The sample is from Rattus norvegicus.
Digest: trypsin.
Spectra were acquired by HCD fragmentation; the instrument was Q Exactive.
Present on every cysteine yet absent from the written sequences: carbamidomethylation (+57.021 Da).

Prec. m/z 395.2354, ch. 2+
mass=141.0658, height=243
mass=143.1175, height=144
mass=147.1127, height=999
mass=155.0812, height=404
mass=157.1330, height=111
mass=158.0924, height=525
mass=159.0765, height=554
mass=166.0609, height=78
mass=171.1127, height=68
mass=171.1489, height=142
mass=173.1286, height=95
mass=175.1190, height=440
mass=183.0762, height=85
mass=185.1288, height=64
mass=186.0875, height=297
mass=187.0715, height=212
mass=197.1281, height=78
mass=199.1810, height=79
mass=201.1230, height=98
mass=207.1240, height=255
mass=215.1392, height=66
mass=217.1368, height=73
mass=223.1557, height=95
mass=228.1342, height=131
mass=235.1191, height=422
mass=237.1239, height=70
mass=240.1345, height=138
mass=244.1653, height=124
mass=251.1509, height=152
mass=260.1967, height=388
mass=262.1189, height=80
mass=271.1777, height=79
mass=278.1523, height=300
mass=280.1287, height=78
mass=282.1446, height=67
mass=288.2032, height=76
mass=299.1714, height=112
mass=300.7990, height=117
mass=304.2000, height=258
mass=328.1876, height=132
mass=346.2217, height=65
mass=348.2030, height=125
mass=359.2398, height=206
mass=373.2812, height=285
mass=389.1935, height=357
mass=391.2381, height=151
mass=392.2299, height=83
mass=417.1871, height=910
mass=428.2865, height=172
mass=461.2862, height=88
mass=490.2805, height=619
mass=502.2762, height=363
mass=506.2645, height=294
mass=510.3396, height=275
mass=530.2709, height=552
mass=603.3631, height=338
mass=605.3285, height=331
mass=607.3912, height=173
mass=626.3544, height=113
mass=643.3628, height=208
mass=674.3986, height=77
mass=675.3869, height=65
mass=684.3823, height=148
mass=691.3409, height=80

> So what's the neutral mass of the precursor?
788.456 Da, calculated as (m/z − 1.00728) × 2.

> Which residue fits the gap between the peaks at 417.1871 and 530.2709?
Gap of 113.0838 observed, consistent with residue mass 113.0841 for leucine or isoleucine (L/I).

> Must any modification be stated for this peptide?
Yes, the peptide has cyclisation to pyroglutamate on the N-terminus.

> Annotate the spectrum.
{"147.1127": "y1", "417.1871": "b4", "530.2709": "b5", "155.0812": "a2", "260.1967": "y2", "502.2762": "a5", "389.1935": "a4", "373.2812": "y3", "510.3396": "y4", "304.2000": "y5²⁺", "607.3912": "y5", "348.2030": "internal PHL", "461.2862": "internal PHLL", "183.0762": "b2", "262.1189": "b3-H2O", "280.1287": "b3"}

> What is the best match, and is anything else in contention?
[Gln->pyro-Glu]-QAPHLLK, high

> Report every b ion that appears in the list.
b2, b3, b4 and b5.

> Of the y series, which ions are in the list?
y1, y2, y3, y4 and y5.

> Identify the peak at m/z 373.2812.
The ion y3 accounts for m/z 373.2812: the last 3 residues (LLK), charge 1+.

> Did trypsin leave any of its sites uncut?
No.